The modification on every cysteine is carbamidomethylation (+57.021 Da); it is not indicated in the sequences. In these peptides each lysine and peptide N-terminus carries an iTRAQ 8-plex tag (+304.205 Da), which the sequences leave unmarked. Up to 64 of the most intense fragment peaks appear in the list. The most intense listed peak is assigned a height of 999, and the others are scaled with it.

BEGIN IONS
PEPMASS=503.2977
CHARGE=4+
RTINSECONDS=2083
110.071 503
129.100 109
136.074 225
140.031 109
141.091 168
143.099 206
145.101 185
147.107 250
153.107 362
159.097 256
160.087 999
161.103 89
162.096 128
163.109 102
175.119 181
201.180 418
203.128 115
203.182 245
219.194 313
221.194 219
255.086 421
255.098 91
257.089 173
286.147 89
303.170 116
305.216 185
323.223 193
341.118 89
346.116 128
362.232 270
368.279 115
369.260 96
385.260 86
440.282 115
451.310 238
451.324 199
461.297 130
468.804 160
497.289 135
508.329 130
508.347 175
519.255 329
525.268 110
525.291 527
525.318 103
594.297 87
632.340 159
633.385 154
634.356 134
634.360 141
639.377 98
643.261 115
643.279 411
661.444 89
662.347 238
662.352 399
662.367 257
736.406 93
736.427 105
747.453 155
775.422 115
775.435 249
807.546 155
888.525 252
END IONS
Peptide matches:
1. KAQLTDLLSEQR (prob. 0.90)
Modifications: only the fixed ones; Elemental formula: C73[13C]14H152N24[15N]2O27; Calculated monoisotopic mass: 2009.1731 Da; Explained intensity: 9%; Bonds covered: 6 of 11; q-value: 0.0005; Protein's organism: Mus musculus; Order not fixed by the main ion series: A2-Q3, L4-D6, S9-Q11
Peak identities: 175.119 y1, 286.147 y2-NH3, 369.260 b1++, 468.804 b3++, 519.255 y4, 632.340 y5, 633.385 b6++

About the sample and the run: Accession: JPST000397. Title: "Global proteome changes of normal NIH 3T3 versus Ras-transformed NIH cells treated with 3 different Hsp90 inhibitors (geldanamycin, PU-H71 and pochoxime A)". The sample originates from Mus musculus. Conditions of this sample: material: cultured fibroblast cells; time: 24 h treatment; medium: DMEM with 10% fetal bovine serum; mixed in run: normal NIH-3T3 and Ras-transformed NIH-3T3 cells treated with vehicle (DMSO), geldanamycin, PU-H71 or pochoxime A. The peptides result from digestion with trypsin. Measurements were performed with TripleTOF 5600 as the instrument.